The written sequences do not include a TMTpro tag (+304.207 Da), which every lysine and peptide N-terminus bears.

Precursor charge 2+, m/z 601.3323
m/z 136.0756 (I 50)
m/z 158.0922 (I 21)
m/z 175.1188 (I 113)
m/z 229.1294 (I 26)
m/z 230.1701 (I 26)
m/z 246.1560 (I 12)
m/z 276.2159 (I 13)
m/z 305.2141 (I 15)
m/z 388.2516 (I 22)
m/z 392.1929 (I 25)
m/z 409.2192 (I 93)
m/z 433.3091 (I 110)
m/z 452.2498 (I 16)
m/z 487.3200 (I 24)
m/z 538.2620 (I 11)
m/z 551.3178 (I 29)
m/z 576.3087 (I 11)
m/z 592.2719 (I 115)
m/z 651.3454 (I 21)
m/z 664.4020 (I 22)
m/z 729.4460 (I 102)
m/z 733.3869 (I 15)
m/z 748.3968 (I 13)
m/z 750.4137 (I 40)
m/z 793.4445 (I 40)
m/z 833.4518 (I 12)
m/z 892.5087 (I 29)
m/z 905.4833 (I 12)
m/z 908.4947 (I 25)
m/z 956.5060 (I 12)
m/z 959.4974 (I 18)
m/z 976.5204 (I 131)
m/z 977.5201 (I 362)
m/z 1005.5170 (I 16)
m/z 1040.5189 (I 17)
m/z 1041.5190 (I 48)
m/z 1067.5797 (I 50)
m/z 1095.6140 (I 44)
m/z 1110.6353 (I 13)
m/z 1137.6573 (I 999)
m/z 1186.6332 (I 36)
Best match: M(ox)VLEYAR (confident)
Modifications: oxidation on M1 | Calculated monoisotopic mass: 1200.6497 Da | Error: +0.3 ppm | Backbone bonds with an ion: 6 of 6 | Protein: Beta-hexosaminidase subunit beta (Hexb, P20060) | Location: 252-258 | Order not shown by the fragments: none
Fragment assignments: 136.0756 = Y immonium; 158.0922 = y1-NH3; 175.1188 = y1; 229.1294 = y2-NH3; 246.1560 = y2; 305.2141 = cleaved tag; 392.1929 = y3-NH3; 409.2192 = y3; 452.2498 = b1; 487.3200 = b2-CH4SO; 538.2620 = y4; 551.3178 = b2; 651.3454 = y5; 664.4020 = b3; 729.4460 = b4-CH4SO; 733.3869 = y6-NH3; 750.4137 = y6; 793.4445 = b4; 892.5087 = b5-CH4SO; 956.5060 = b5

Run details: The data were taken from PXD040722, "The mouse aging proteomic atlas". The sample was obtained from Mus musculus. The sample: strain: C57BL/6J; genotype: wild type; mixed in run: ages 6, 15, 24 and 30 months. Proteins were proteolysed with trypsin. Spectra from Orbitrap Fusion Lumos.